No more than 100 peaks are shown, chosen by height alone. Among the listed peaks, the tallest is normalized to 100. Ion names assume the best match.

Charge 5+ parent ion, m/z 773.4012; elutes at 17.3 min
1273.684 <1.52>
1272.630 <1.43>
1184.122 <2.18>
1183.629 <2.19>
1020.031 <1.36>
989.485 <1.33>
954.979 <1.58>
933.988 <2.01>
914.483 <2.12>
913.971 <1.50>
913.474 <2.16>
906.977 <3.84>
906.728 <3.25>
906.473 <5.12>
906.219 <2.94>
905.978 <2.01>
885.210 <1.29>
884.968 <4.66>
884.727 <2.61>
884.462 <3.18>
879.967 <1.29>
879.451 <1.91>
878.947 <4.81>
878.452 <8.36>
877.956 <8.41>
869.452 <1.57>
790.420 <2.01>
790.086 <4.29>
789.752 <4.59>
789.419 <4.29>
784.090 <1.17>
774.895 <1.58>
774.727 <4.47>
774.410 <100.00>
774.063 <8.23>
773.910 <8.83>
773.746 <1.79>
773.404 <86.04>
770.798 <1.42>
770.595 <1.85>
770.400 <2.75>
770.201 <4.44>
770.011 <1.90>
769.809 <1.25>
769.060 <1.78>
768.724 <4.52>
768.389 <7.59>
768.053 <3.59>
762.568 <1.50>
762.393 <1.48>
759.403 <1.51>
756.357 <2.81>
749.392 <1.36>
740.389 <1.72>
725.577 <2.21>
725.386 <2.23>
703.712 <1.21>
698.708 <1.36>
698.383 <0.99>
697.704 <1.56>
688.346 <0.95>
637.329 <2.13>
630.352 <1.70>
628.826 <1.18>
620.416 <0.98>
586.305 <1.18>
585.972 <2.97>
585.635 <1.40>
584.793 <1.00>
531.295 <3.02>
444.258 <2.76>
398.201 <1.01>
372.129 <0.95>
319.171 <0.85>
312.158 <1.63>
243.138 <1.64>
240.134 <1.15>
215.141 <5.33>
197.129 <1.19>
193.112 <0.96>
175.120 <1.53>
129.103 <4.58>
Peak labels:
175.120  y1
215.141  a2
240.134  internal-APA
243.138  b2
312.158  b3-18
444.258  y4
531.295  y5
585.635  y17^3
630.352  y6
637.329  b18^3
703.712  b20^3
740.389  b14-18^2
749.392  b14^2
759.403  y7
769.809  parent-18^5
770.011  parent-17^5
773.404  parent^5
789.419  y23^3
789.752  y23^3 isotope
790.086  y23^3 2nd isotope
790.420  y23^3 3rd isotope
869.452  y17-17^2
877.956  y17^2
878.452  y17^2 isotope
878.947  y17^2 2nd isotope
879.451  y17^2 3rd isotope
913.474  y18^2
913.971  y18^2 isotope
989.485  y9
1183.629  y23^2
1184.122  y23^2 isotope
1272.630  y12
Proposed sequence: EISPDGKAPMTEKIPVSEKAPAGEKPSVTEEVSPATR 90%
Error: +0.7 ppm
Matched intensity: 43%
Source protein: Uncharacterized protein (DEACI_2602, A0A8S0X5X9)
Position in protein: 341-377
Order not fixed by the main ion series: E1-I2, S3-I14, P15-E18, P21-K25, P26-V28, T29-E30, P34-T36

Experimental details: Taxon: Acididesulfobacillus acetoxydans. The sample: strain: DSM 29876; material: cells; medium: anoxic basal medium with glycerol and yeast extract; time: mid-exponential phase; treatment: nitrate as electron acceptor (20 mM nitrate). Proteins were subjected to digestion with trypsin. MS2 spectra: HCD, acquired on Orbitrap Exploris 480.